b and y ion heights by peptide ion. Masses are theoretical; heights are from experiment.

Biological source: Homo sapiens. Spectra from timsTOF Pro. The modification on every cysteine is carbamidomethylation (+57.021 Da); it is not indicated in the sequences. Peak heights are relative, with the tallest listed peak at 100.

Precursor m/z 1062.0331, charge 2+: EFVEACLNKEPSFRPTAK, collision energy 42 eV
376.19 (100.0) (b3+); 416.25 (18.2) (y4+); 572.35 (50.9) (y5+); 576.27 (20.0) (b5+); 719.42 (85.4) (y6+); 736.30 (40.0) (b6+); 903.50 (76.4) (y8+); 1091.52 (38.2) (b9+); 1160.64 (70.9) (y10+); 1220.56 (83.6) (b10+);
1387.77 (87.3) (y12+)

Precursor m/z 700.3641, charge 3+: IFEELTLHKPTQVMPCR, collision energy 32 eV
261.16 (84.8) (b2+); 335.15 (65.2) (y2+); 390.20 (56.5) (b3+); 395.69 (57.6) (y6++); 432.20 (70.7) (y3+); 494.74 (91.3) (y8++); 519.24 (31.5) (b4+); 558.79 (94.6) (y9++); 563.24 (57.6) (y4+); 627.32 (44.6) (y10++);
632.33 (27.2) (b5+); 662.31 (90.2) (y5+); 683.86 (88.0) (y11++); 719.39 (26.1) (b12++); 733.38 (46.7) (b6+); 734.38 (62.0) (y12++); 768.92 (35.9) (b13++); 790.37 (10.9) (y6+); 790.92 (23.9) (y13++); 834.44 (30.4) (b14++);
846.46 (100.0) (b7+); 855.44 (78.3) (y14++); 891.42 (10.9) (y7+); 919.97 (95.7) (y15++); 983.52 (10.9) (b8+); 988.47 (75.0) (y8+); 993.50 (52.2) (y16++); 1111.61 (43.5) (b9+); 1116.57 (51.1) (y9+); 1253.62 (26.1) (y10+)

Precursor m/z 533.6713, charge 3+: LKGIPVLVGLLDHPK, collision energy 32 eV
242.19 (32.3) (b2+); 244.17 (30.1) (y2+); 299.21 (60.2) (b3+); 361.25 (75.9) (b7++); 381.22 (75.2) (y3+); 390.22 (40.6) (y7++); 412.29 (88.7) (b4+); 439.76 (33.1) (y8++); 496.25 (95.5) (y4+); 509.34 (21.1) (b5+);
552.38 (33.1) (b11++); 594.36 (63.9) (y11++); 608.41 (81.9) (b6+); 609.34 (68.4) (y5+); 721.50 (30.1) (b7+); 722.42 (39.8) (y6+); 743.46 (34.6) (y14++); 779.44 (100.0) (y7+); 820.57 (36.8) (b8+); 877.59 (18.0) (b9+);
878.51 (9.0) (y8+); 991.59 (51.1) (y9+); 1090.66 (9.8) (y10+); 1187.71 (7.5) (y11+)

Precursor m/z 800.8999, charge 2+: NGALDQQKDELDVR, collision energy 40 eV
274.19 (92.0) (y2+); 631.34 (38.1) (y5+); 727.34 (100.0) (b7+); 746.37 (61.9) (y6+); 874.46 (15.9) (y7+); 1327.61 (60.3) (b12+)

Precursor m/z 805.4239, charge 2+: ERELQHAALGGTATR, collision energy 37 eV
415.19 (100.0) (b3+); 528.28 (29.2) (b4+); 562.29 (12.4) (y6+); 746.42 (29.2) (y8+); 793.40 (94.4) (b6+); 817.45 (24.7) (y9+); 864.43 (44.9) (b7+); 954.51 (12.4) (y10+); 1048.55 (37.1) (b9+)

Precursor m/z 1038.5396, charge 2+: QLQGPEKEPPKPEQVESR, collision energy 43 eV
262.15 (66.7) (y2+); 370.21 (34.6) (b3+); 427.23 (30.8) (b4+); 618.32 (52.6) (y5+); 781.42 (69.2) (b7+); 844.42 (100.0) (y7+); 910.46 (68.0) (b8+); 1166.62 (59.0) (y10+); 1232.66 (38.5) (b11+)

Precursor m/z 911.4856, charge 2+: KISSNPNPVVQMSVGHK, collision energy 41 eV
284.17 (75.0) (y2+); 341.19 (51.9) (y3+); 527.29 (73.1) (y5+); 530.29 (92.3) (b5+); 658.33 (86.5) (y6+); 741.39 (19.2) (b7+); 838.44 (92.3) (b8+); 885.46 (100.0) (y8+); 937.51 (75.0) (b9+); 984.53 (25.0) (y9+);
1081.58 (21.2) (y10+); 1292.68 (84.6) (y12+)

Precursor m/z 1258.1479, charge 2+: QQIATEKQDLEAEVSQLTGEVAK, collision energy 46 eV
503.28 (16.2) (y5+); 604.33 (75.0) (y6+); 671.34 (100.0) (b6+); 799.43 (14.7) (b7+); 845.47 (19.1) (y8+); 927.49 (30.9) (b8+); 1588.81 (67.6) (y15+)

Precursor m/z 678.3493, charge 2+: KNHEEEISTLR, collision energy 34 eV
288.20 (45.1) (y2+); 380.20 (78.7) (b3+); 389.25 (40.2) (y3+); 476.28 (100.0) (y4+); 509.25 (17.2) (b4+); 589.37 (50.0) (y5+); 638.29 (48.4) (b5+); 718.41 (57.4) (y6+); 767.33 (43.4) (b6+); 847.45 (46.7) (y7+);
880.42 (49.2) (b7+); 967.45 (18.0) (b8+); 976.49 (33.6) (y8+); 1113.55 (36.1) (y9+); 1227.60 (31.2) (y10+)

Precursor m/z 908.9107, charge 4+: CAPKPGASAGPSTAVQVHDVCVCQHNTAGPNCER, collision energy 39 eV
232.08 (11.7) (b2+); 329.13 (52.1) (b3+); 457.22 (59.6) (b4+); 464.19 (44.7) (y3+); 541.26 (40.4) (b12++); 554.28 (23.4) (b5+); 578.24 (22.3) (y4+); 578.25 (72.4) (y10++); 591.78 (53.2) (b13++); 611.30 (25.5) (b6+);
627.30 (79.8) (b14++); 642.28 (51.1) (y11++); 675.29 (25.5) (y5+); 676.84 (40.4) (b15++); 682.33 (47.9) (b7+); 722.30 (46.8) (y12++); 732.31 (54.2) (y6+); 769.37 (11.7) (b8+); 790.40 (14.9) (b17++); 803.35 (36.2) (y7+);
840.40 (28.7) (b9+); 858.93 (64.9) (b18++); 897.42 (43.6) (b10+); 904.39 (100.0) (y8+); 916.44 (66.0) (b19++); 958.89 (73.4) (y16++); 965.98 (34.0) (b20++); 1018.44 (46.8) (y9+); 1027.42 (81.9) (y17++); 1076.96 (74.5) (y18++);
1095.53 (27.7) (b22++); 1140.99 (30.9) (y19++); 1155.50 (25.5) (y10+); 1190.52 (77.6) (y20++); 1226.04 (44.7) (y21++); 1239.57 (51.1) (b24++); 1276.56 (33.0) (y22++); 1368.61 (36.2) (y24++); 1443.59 (10.6) (y12+)